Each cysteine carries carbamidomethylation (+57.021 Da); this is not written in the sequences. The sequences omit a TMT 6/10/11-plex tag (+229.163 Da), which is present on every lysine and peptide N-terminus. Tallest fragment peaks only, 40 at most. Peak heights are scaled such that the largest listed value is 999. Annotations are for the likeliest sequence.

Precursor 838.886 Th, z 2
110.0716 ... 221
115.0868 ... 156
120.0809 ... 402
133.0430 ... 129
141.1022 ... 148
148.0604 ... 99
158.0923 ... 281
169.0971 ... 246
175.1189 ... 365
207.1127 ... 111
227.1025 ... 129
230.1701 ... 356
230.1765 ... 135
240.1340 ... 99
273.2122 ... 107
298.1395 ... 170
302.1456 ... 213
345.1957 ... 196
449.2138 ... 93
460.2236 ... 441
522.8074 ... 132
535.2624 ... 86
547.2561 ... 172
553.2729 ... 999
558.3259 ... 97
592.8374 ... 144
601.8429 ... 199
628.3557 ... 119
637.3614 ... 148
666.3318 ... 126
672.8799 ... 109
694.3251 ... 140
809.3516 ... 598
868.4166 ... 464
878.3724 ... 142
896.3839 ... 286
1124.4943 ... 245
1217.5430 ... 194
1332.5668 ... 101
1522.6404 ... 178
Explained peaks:
m/z 175.1189: y1 +R
m/z 553.2729: y5
m/z 868.4166: y8 +SLD
m/z 1217.5430: y11 +SFD
m/z 1332.5668: y12 +D
m/z 345.1957: b1 +D
m/z 460.2236: b2 +D
m/z 547.2561: b3 +S
m/z 694.3251: b4 +F
m/z 809.3516: b5 +D
m/z 896.3839: b6 +S
m/z 1124.4943: b8 +LD
m/z 158.0923: y1-17
m/z 302.1456: y3-17
m/z 449.2138: y4-17
m/z 535.2624: y5-18
m/z 878.3724: b6-18
m/z 666.3318: a4
m/z 120.0809: immonium F
m/z 230.1701: whole tag
Top hit: DDSFDSLDSFGSR
Reliability: 99%
Chemical formula: C68[13C]4H106N17[15N]O28
Theoretical neutral mass: 1675.7528 Da
Explained intensity: 67%
Bonds covered: 8 of 12
Taxon: Homo sapiens

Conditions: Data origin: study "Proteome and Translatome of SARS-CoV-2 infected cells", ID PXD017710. The sample under study is from Homo sapiens. Experimental condition: run type: fraction series; material: cells; fraction: 1. For digestion, trypsin was used. Acquired on Q Exactive HF with HCD.